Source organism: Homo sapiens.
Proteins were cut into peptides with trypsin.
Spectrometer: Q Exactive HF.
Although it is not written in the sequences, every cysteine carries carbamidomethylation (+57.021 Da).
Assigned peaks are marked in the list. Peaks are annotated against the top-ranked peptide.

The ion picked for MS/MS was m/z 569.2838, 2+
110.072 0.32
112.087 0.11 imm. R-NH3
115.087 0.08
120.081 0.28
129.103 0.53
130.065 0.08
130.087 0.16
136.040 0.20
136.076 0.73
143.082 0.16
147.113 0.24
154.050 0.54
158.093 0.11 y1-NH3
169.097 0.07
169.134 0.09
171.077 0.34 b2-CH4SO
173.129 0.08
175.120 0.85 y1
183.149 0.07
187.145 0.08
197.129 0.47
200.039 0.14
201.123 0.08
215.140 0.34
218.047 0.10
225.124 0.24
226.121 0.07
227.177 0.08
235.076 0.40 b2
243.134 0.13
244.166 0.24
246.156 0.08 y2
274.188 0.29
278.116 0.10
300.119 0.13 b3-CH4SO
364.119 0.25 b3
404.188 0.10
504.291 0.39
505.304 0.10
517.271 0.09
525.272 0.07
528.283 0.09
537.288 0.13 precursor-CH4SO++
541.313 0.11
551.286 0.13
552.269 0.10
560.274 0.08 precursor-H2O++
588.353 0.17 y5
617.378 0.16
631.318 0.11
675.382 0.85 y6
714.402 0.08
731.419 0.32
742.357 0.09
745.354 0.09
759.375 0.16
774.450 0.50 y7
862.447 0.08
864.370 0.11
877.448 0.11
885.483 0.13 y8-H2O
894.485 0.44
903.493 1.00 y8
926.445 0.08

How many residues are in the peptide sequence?
The peptide is 10 residues long.

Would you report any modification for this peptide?
Yes. Reportable: oxidation on M2.

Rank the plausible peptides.
- SM(ox)EVSTQLAR (0.99)